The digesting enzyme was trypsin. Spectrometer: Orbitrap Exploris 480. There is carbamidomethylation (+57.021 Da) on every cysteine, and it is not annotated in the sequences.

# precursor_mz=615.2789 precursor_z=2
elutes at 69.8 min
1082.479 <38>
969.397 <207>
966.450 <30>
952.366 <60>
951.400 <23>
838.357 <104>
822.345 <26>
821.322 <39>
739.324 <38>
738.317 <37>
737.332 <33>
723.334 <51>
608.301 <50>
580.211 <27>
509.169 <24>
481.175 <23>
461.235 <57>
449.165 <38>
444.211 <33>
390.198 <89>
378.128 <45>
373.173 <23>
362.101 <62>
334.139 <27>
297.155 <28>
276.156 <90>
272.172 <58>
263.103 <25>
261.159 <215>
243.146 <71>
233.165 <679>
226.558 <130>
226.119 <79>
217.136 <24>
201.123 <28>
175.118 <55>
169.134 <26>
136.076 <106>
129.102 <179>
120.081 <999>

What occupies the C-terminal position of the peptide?
Glutamate, i.e. E.

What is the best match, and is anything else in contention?
FLMDDFANKE
Reliability: 0.99

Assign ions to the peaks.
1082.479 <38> [n/a]
969.397 <207> [y8+]
966.450 <30> [n/a]
952.366 <60> [y8-NH3+]
951.400 <23> [n/a]
838.357 <104> [y7+]
822.345 <26> [b7-H2O+]
821.322 <39> [n/a]
739.324 <38> [n/a]
738.317 <37> [n/a]
737.332 <33> [n/a]
723.334 <51> [y6+]
608.301 <50> [y5+]
580.211 <27> [n/a]
509.169 <24> [int(MDDF)]
481.175 <23> [n/a]
461.235 <57> [y4+]
449.165 <38> [int(DDFA)]
444.211 <33> [y4-NH3+]
390.198 <89> [y3+]
378.128 <45> [int(DDF)]
373.173 <23> [y3-NH3+]
362.101 <62> [int(MDD)]
334.139 <27> [int(DFA)]
297.155 <28> [n/a]
276.156 <90> [y2+]
272.172 <58> [n/a]
263.103 <25> [int(DF)]
261.159 <215> [b2+]
243.146 <71> [b2-H2O+]
233.165 <679> [a2+]
226.558 <130> [n/a]
226.119 <79> [n/a]
217.136 <24> [n/a]
201.123 <28> [n/a]
175.118 <55> [n/a]
169.134 <26> [n/a]
136.076 <106> [n/a]
129.102 <179> [n/a]
120.081 <999> [imm. F]

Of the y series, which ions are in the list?
y2, y3, y4, y5, y6, y7 and y8.

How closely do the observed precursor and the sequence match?
A theoretical m/z of 615.2790 puts the error at -0.1 ppm.

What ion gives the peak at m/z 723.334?
Identity of m/z 723.334: y6+ - the last 6 residues (DFANKE), charge 1+.

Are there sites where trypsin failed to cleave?
The missed-cleavage count is 1, with no cut after K9.